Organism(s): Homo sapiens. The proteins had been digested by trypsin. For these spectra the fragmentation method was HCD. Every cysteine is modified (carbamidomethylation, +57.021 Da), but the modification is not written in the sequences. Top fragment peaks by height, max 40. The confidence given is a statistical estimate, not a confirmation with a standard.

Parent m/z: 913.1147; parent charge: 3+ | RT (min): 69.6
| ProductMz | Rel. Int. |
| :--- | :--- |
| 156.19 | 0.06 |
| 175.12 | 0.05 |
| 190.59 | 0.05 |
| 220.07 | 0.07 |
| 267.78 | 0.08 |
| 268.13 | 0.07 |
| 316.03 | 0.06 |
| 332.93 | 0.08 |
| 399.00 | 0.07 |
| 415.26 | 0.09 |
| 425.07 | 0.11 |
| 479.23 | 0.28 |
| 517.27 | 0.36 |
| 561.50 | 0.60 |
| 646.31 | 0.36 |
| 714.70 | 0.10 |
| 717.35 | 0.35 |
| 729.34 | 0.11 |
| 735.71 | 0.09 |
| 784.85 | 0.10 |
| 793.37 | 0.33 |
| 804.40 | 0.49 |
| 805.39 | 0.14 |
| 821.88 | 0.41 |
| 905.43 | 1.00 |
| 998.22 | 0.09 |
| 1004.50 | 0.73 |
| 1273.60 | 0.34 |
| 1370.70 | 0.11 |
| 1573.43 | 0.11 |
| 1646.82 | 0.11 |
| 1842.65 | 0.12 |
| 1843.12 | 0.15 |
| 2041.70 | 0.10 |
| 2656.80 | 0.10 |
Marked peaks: 175.12 = y_1; 517.27 = y_5; 646.31 = y_6; 717.35 = y_7; 905.43 = y_9; 1004.50 = y_10
Putative IDs:
- GTTATSAQANSTPTSVASVVTSAESPASR as its M+1 isotope (confidence 0.90)
Elemental formula: C110H186N34O47
Source protein: Transcriptional repressor p66-alpha (GATAD2A, Q86YP4)
Location: 316-344
Protein's organism: Homo sapiens
Neutral mass: 2736.322 Da (M+1 peak)
Order taken from the database: G1-V19, T21-S22, S25-S28